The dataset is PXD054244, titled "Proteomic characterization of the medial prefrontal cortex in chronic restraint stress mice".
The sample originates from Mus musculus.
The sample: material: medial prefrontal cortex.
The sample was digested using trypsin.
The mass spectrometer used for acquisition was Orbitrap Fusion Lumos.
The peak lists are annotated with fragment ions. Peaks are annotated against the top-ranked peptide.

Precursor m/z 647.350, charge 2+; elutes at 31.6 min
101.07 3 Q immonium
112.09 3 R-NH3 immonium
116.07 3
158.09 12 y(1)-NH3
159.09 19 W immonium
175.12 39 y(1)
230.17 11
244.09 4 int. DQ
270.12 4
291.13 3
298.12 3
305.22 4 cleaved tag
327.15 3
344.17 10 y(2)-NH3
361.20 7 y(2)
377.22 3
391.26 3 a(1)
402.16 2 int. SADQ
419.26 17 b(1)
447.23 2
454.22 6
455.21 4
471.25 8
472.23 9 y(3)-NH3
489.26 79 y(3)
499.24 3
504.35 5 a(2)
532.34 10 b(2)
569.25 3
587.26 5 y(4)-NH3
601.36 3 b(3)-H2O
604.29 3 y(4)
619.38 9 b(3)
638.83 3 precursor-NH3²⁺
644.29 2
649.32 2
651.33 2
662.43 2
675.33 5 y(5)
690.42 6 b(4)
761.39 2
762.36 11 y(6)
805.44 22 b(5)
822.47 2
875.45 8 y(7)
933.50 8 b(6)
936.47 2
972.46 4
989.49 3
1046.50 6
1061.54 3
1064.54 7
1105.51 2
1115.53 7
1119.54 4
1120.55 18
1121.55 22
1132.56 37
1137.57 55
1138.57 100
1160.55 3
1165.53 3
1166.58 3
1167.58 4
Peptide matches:
1. [TMTpro]-NLSADQWR (prob. 99%)
Theoretical neutral mass: 1292.6798 Da | Backbone bonds with an ion: 7 of 7 | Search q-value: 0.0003 | Source protein: Nck-associated protein 1 (Nckap1, P28660) | Position in protein: 218-225 | Organism: Mus musculus | Neutral mass: 1292.685 Da